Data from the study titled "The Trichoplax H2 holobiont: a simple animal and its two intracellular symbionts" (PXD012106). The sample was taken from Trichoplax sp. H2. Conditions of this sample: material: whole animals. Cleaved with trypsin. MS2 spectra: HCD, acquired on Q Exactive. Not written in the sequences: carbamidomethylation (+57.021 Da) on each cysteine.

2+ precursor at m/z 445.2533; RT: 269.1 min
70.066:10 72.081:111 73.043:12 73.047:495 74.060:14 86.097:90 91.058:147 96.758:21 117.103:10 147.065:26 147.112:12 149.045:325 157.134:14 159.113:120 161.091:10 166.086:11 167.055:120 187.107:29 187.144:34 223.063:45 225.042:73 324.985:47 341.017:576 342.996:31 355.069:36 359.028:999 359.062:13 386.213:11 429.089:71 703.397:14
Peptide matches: {"SVTLQDVK": "strong, 85%"}
Modified residues: none
Molecular formula: C38H68N10O14
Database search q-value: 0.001
Ions assigned: a2 = 159.113, V immonium = 72.081, L/I immonium = 86.097, b2 = 187.107, y6 = 703.397, T immonium = 74.060, y1 = 147.112